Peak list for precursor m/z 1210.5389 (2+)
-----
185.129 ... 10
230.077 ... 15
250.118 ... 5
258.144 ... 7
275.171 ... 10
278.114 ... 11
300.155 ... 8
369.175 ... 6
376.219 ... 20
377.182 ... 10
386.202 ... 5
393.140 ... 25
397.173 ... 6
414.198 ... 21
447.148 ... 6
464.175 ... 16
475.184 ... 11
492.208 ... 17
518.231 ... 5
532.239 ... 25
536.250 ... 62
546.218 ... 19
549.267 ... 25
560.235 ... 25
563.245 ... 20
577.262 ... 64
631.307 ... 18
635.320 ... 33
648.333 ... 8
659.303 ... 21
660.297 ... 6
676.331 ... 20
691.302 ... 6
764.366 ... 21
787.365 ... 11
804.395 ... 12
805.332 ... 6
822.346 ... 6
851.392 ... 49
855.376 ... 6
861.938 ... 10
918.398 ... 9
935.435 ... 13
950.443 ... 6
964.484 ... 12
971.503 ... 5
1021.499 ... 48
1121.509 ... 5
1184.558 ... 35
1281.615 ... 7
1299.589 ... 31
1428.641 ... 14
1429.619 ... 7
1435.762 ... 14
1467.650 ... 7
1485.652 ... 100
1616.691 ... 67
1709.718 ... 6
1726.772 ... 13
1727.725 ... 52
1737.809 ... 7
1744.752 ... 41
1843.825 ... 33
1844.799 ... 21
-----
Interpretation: AIDNYVQMGEDYGLSEVC[Carbamidomethyl]TQK, probability 0.99
PTMs: carbamidomethylation on C18
Molecular formula: C102H158N26O38S2
Calculated mass: 2419.0672 Da
Explained intensity: 79%
Cleavages seen: 18 of 20
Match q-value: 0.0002
Protein's organism: Psylliodes chrysocephalus
Neutral mass: 2419.063 Da
Peak assignments: 185.129 is b(2), 230.077 is int DN, 250.118 is int NY-28, 258.144 is y(2)-17, 275.171 is y(2), 278.114 is int NY, 300.155 is b(3), 376.219 is y(3), 377.182 is int NYV, 386.202 is a(4), 393.140 is int DNY, 397.173 is b(4)-17, 414.198 is b(4), 492.208 is int DNYV, 536.250 is y(4), 549.267 is a(5), 560.235 is b(5)-17, 577.262 is b(5), 635.320 is y(5), 648.333 is a(6), 659.303 is b(6)-17, 676.331 is b(6), 764.366 is y(6), 787.365 is b(7)-17, 804.395 is b(7), 851.392 is y(7), 918.398 is b(8)-17, 935.435 is b(8), 964.484 is y(8), 1021.499 is y(9), 1184.558 is y(10), 1299.589 is y(11), 1428.641 is y(12), 1467.650 is y(13)-18, 1485.652 is y(13), 1616.691 is y(14), 1727.725 is y(15)-17, 1744.752 is y(15), 1843.825 is y(16)

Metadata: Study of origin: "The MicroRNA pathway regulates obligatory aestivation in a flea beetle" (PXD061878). The sample was sourced from Psylliodes chrysocephalus. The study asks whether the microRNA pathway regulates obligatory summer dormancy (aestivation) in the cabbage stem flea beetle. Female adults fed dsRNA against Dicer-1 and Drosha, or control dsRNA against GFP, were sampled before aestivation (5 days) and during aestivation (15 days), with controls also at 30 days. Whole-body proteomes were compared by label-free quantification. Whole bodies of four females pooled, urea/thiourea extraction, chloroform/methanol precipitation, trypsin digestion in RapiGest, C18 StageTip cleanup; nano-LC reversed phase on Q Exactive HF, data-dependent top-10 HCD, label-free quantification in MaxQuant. The sample: material: whole body, adult females (pool of 4). The protease here was trypsin. The fragments were produced by HCD.